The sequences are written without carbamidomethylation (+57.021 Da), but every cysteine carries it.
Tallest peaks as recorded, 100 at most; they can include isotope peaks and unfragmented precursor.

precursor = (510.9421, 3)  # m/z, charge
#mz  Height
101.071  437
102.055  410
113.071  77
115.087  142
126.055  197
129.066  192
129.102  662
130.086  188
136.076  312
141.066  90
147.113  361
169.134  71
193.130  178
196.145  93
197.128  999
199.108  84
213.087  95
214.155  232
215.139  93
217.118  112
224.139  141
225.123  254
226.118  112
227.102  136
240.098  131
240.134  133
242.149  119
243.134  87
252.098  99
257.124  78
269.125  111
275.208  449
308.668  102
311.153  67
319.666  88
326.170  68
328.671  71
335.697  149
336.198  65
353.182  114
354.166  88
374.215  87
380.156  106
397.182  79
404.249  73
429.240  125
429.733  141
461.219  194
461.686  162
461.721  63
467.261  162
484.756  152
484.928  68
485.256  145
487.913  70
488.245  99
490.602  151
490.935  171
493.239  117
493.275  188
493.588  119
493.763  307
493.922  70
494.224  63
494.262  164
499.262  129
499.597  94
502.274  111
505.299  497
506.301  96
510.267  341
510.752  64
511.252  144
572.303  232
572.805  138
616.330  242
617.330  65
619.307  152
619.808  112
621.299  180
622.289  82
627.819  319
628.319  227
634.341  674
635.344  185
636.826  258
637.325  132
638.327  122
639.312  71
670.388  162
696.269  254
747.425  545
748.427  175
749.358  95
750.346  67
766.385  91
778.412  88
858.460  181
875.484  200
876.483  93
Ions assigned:
| m/z | ion |
|---|---|
| 147.113 | y1 +K |
| 275.208 | y2 +K |
| 404.249 | y3 +E |
| 505.299 | y4 +T |
| 634.341 | y5 +E |
| 747.425 | y6 +L |
| 374.215 | y6^2+ |
| 875.484 | y7 +Q |
| 502.274 | y8^2+ +Q |
| 242.149 | b2 +QL |
| 328.671 | b5^2+ +ER[Deamidated]Q |
| 129.102 | y1-H2O |
| 130.086 | y1-NH3 |
| 616.330 | y5-H2O |
| 308.668 | y5-H2O^2+ |
| 858.460 | y7-NH3 |
| 429.240 | y7-H2O^2+ |
| 429.733 | y7-NH3^2+ |
| 493.763 | y8-NH3^2+ |
| 572.303 | y9-NH3^2+ |
| 636.826 | y10-NH3^2+ |
| 224.139 | b2-H2O |
| 225.123 | b2-NH3 |
| 353.182 | b3-H2O |
| 354.166 | b3-NH3 |
| 639.312 | b5-NH3 |
| 319.666 | b5-H2O^2+ |
| 766.385 | b6-H2O |
| 101.071 | a1 |
| 214.155 | a2 |
| 215.139 | int(LE-CO) |
| 243.134 | int(LE) |
| 257.124 | int(QQ) |
| 102.055 | Imm-E |
| 494.262 | y8-NH3^2+ iso1 |
| 506.301 | y4 iso1 |
| 572.805 | y9-NH3^2+ iso1 |
| 617.330 | y5-H2O iso1 |
| 635.344 | y5 iso1 |
| 637.325 | y10-NH3^2+ iso1 |
| 748.427 | y6 iso1 |
| 876.483 | y7 iso1 |
Peptide matches:
1. QLER[Deamidated]QQLETEKK - very likely, 85%
2. QLERQ[Deamidated]QLETEKK - long shot, 5%
3. Q[Deamidated]LERQQLETEKK - long shot, 5%
The doubt is over which residue is modified.
Modified residues: citrullination on R4
Chemical formula: C64H111N19O24
Theoretical neutral mass: 1529.8049 Da
Explained intensity: 51%
Protein match: Ezrin (EZR, P15311)
Protein positions: 317-328
Taxon: Homo sapiens
Stretches of unproven order: Q1-L2, E3-R4

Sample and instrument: The sample analysed here came from Homo sapiens. Cleaved with trypsin. The fragmentation method was HCD.